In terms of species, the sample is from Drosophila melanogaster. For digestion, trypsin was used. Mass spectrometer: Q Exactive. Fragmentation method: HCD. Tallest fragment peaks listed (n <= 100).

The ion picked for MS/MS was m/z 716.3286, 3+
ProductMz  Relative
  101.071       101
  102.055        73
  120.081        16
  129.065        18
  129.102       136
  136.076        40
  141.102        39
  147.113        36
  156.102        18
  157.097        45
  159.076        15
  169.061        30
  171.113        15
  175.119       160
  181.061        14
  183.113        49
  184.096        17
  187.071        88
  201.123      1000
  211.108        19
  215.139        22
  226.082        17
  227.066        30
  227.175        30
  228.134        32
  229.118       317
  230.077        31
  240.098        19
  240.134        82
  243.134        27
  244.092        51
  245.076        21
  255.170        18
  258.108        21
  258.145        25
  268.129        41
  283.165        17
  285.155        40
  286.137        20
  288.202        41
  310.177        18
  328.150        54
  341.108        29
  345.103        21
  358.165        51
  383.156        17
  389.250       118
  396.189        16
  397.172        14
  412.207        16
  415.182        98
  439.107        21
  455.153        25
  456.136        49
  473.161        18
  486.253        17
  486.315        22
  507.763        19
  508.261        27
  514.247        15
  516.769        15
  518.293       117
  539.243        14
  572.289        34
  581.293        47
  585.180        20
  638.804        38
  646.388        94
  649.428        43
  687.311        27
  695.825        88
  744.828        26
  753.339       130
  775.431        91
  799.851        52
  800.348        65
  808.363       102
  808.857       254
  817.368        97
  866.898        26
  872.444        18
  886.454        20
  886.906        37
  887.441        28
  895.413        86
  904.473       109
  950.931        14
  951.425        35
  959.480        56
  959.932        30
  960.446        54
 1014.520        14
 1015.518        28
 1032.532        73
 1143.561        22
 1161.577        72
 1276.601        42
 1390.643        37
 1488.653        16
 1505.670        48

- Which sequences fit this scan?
  DLEGVQDNDEQEEKETIR (very high, 99%)

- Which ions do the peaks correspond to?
  101.071: immonium Q; 102.055: immonium E; 129.102: internal GV-28; 157.097: internal GV; 159.076: internal EG-28; 169.061: internal EG-18; 175.119: y(1); 187.071: internal EG; 201.123: a(2); 211.108: b(2)-18; 215.139: internal TI; 227.066: internal DE-18; 228.134: internal VQ; 229.118: b(2); 230.077: internal DN; 240.098: internal EQ-18; 240.134: internal EK-18; 243.134: internal LE; 244.092: internal QD; 245.076: internal DE; 258.108: internal EQ; 258.145: internal EK; 285.155: internal GVQ; 288.202: y(2); 345.103: internal DND; 389.250: y(3); 397.172: b(4)-18; 415.182: b(4); 473.161: internal QDND; 486.253: a(5); 507.763: y(8)-18(2+); 508.261: y(8)-17(2+); 514.247: b(5); 516.769: y(8)(2+); 518.293: y(4); 572.289: y(9)-18(2+); 581.293: y(9)(2+); 638.804: y(10)(2+); 646.388: y(5); 687.311: y(11)-17(2+); 695.825: y(11)(2+); 744.828: y(12)-17(2+); 753.339: y(12)(2+); 775.431: y(6); 808.363: y(13)-18(2+); 808.857: y(13)-17(2+); 817.368: y(13)(2+); 866.898: y(14)(2+); 886.454: y(7)-18; 886.906: y(15)-17(2+); 887.441: y(7)-17; 895.413: y(15)(2+); 904.473: y(7); 950.931: y(16)-18(2+); 951.425: y(16)-17(2+); 959.932: y(16)(2+); 1014.520: y(8)-18; 1032.532: y(8); 1143.561: y(9)-18; 1161.577: y(9); 1276.601: y(10); 1390.643: y(11); 1488.653: y(12)-17; 1505.670: y(12)

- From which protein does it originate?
  LD31322p (Dmel\CG12301, Q9VUR2), residues 395 to 412 (not unique: other genes encoding it, 8).

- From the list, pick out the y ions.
  y1, y2, y3, y4, y5, y6, y7, y8, y9, y10, y11, y12, y13, y14, y15 and y16.